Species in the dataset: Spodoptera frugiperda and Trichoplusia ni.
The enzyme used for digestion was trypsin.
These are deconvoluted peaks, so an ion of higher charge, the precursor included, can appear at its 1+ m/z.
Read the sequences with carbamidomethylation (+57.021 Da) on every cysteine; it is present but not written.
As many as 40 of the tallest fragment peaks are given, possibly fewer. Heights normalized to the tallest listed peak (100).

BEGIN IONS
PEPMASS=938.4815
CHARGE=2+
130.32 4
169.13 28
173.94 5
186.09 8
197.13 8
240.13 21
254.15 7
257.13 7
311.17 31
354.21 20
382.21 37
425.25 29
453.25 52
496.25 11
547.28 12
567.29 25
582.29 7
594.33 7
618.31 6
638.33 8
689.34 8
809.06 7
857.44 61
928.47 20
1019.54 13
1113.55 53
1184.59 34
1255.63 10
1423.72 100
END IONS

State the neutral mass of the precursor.
1874.948 Da, which is the difference m/z − 1.00728 multiplied by 2.

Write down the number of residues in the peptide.
23 residues long.

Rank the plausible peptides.
PVGGAAPAAAGGAAPAAAAAEEK
Assignment confidence: almost certain

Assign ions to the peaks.
169.13 a2 | 186.09 internal-GGA | 197.13 b2 | 240.13 internal-AAP | 254.15 b3 | 257.13 internal-GGAA | 311.17 b4 | 354.21 a5 | 382.21 b5 | 425.25 a6 | 453.25 b6 | 547.28 y5 | 618.31 y6 | 689.34 y7 | 857.44 y9 | 928.47 y10 | 1019.54 b14 | 1113.55 y13 | 1184.59 y14 | 1255.63 y15 | 1423.72 y17

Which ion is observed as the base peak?
The annotation at m/z 1423.72 is y17, which stands for the last 17 residues (PAAAGGAAPAAAAAEEK), charge 1+.

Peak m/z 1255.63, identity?
It is y15 at m/z 1255.63: the last 15 residues (AAGGAAPAAAAAEEK), charge 1+.

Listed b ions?
b2, b3, b4, b5, b6 and b14.

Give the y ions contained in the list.
y5, y6, y7, y9, y10, y13, y14, y15 and y17.